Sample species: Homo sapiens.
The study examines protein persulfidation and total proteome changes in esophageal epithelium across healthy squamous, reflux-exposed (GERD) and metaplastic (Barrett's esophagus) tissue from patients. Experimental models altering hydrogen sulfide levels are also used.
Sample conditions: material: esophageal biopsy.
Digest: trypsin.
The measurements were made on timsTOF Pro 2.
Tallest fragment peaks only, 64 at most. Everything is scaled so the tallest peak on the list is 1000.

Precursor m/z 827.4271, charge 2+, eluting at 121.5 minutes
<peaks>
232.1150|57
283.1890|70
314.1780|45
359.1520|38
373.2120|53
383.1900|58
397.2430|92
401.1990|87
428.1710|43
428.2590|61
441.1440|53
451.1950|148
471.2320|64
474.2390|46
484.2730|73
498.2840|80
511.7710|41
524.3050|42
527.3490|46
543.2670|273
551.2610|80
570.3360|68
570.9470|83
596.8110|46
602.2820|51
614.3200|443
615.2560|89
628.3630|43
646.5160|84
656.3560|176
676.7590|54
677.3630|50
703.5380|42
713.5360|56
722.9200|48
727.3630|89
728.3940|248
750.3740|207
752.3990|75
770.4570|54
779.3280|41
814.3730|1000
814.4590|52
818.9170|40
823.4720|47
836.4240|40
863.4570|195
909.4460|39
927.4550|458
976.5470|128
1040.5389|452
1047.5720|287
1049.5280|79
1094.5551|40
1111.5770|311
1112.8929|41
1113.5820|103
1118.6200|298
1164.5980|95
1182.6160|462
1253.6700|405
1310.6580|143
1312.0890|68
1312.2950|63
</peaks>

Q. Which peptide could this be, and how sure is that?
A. SAELAAALLSIYM[Oxidation]ER 99%

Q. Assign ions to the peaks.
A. y6 814.3730; y10 1182.6160; y7 927.4550; y8 1040.5389; y9 1111.5770; y10-64 1118.6200; y9-64 1047.5720; y6-64 750.3740; y7-64 863.4570; y3 451.1950; y8-64 976.5470; y10-18 1164.5980; b4 401.1990; b4-18 383.1900; y8-18^2 511.7710; prec-17^2 818.9170; y9-17 1094.5551; y7-18 909.4460

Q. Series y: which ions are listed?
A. y3, y6, y7, y8, y9 and y10.

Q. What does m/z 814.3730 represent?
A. The ion at m/z 814.3730 is y6, corresponding to the last 6 residues (SIYMER), charge 1+.

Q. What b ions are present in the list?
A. b4.

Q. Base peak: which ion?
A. The m/z 814.3730 peak is y6, meaning the last 6 residues (SIYMER), charge 1+.